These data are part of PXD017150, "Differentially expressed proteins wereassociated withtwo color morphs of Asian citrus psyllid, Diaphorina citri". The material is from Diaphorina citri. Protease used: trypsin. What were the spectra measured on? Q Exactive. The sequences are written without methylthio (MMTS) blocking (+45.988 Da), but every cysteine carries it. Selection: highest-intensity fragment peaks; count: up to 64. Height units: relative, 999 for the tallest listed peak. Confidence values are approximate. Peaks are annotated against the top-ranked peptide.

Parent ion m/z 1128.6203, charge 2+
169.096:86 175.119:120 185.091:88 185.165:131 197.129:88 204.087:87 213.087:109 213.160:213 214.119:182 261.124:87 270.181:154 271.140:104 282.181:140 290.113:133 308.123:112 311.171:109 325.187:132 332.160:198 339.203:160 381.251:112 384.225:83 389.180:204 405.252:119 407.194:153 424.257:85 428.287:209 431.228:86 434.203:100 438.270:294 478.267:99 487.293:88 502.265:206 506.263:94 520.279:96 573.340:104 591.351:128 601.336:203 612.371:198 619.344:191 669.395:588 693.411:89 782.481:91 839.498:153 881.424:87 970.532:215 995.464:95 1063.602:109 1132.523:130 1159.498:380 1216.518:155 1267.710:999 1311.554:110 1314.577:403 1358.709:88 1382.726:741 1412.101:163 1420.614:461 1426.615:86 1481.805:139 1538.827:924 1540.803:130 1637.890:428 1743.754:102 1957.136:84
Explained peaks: y4 (428.29) | y6 +PS (612.37) | y7 +G (669.40) | y8 +I (782.48) | y9 +G (839.50) | y10 +M (970.53) | y13 +PSI (1267.71) | y14 +D (1382.73) | y15 +V (1481.81) | y16 +G (1538.83) | y17 +V (1637.89) | b2 +LV (213.16) | b3 +G (270.18) | b5 +YS (520.28) | b6 +V (619.34) | b5-H2O (502.27) | b6-H2O (601.34) | a2 (185.17) | a6 (591.35) | int. PA (169.10) | int. PS (185.09) | int. DP (213.09) | int. PAI (282.18) | int. GYS-H2O (290.11) | int. GYS (308.12) | int. GIGP (325.19) | int. VGYS (407.19)
Leading candidate: LVGYSVVGVDPSIMGIGPSPAIK
Match probability: 0.99
Elemental formula: C103H170N24O30S; Calculated mass: 2255.2235 Da; Mass error: +1.1 ppm; Bonds covered: 14 of 22; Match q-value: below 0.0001; Observed mass: 2255.226 Da; Residues the ladder does not order: L1-V2, Y4-S5, P11-I13, P18-S19, P20-K23